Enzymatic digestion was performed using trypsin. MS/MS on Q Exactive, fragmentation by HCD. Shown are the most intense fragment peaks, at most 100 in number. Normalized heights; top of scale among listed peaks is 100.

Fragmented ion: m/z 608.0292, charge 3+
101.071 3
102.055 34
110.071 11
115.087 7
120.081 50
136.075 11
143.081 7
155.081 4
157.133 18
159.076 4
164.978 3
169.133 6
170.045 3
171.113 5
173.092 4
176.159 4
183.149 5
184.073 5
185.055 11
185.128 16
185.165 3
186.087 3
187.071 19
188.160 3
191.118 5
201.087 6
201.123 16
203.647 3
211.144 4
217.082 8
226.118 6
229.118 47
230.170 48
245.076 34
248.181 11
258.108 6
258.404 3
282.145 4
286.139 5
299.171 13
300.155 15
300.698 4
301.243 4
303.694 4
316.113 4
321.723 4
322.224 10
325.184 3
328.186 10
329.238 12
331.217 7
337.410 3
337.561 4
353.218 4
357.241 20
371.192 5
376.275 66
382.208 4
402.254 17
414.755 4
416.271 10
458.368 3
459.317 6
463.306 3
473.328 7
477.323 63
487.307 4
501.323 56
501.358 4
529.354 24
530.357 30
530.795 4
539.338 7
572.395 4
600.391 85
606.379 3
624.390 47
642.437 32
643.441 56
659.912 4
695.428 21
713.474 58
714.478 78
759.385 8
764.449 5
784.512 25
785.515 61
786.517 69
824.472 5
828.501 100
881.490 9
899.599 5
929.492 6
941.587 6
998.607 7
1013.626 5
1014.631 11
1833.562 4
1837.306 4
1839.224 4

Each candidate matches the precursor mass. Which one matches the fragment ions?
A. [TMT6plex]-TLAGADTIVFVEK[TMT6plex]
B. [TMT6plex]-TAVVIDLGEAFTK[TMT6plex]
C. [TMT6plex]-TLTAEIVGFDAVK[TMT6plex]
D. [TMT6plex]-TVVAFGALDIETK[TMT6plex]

Answer: B, [TMT6plex]-TAVVIDLGEAFTK[TMT6plex]. The matched b and y ions number 2 for A, 14 for B, 3 for C and 5 for D.

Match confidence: 0.99
Peak identities:
Imm-E 102.055
Imm-F 120.081
whole tag 230.170
internal GEA 258.108
internal LGE-H2O 282.145
internal DLG 286.139
internal LGE 300.155
y3-H2O++ 303.694
internal VID 328.186
b1 331.217
internal LGEA 371.192
y1 376.275
b2 402.254
a3 473.328
y2 477.323
b3 501.323
a4 572.395
b4 600.391
y3-H2O 606.379
y3 624.390
y4 695.428
b5 713.474
y5 824.472
b6 828.501
y6 881.490
b7 941.587
b8 998.607